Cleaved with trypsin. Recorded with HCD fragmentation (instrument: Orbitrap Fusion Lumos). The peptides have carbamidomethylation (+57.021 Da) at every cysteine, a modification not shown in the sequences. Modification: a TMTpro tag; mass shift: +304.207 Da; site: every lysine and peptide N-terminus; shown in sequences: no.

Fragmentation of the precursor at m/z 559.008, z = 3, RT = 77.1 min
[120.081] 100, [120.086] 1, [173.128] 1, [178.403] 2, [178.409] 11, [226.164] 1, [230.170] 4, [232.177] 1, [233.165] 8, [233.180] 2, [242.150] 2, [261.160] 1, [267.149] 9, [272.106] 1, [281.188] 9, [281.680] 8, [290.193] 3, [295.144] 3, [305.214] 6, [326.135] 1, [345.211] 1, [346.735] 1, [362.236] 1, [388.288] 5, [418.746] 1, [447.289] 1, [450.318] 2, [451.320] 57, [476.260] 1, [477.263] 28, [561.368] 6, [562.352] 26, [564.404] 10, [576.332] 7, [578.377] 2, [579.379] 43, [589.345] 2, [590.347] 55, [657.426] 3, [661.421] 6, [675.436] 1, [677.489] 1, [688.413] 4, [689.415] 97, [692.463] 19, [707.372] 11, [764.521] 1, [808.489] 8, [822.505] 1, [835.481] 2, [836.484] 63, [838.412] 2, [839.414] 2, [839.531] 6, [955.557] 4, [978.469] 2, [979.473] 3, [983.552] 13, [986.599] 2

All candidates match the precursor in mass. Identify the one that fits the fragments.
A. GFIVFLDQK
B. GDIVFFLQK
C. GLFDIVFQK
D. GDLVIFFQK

Answer: B

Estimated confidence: near certain, 99%
Peak assignments: 451.32 [y1+]; 226.16 [y1++]; 579.38 [y2+]; 290.19 [y2++]; 692.46 [y3+]; 346.74 [y3++]; 839.53 [y4+]; 986.60 [y5+]; 362.24 [b1+]; 477.26 [b2+]; 590.35 [b3+]; 689.42 [b4+]; 836.48 [b5+]; 983.55 [b6+]; 561.37 [y2-H2O+]; 281.68 [y2-NH3++]; 675.44 [y3-NH3+]; 822.51 [y4-NH3+]; 562.35 [a3+]; 661.42 [a4+]; 808.49 [a5+]; 955.56 [a6+]; 233.17 [FL-CO internal]; 242.15 [LQ internal]; 261.16 [FL internal]; 267.15 [FF-CO internal]; 295.14 [FF internal]; 120.08 [immonium F]; 305.21 [tag ion]
Probable second peptide in the scan: AAEMMASLLK, charge 3, m/z 558.33; its peaks: 447.29 [b2+]; 564.40 [y2+]; 576.33 [b3+]; 677.49 [y3+]; 707.37 [b4+]; 764.52 [y4+]; 838.41 [b5+]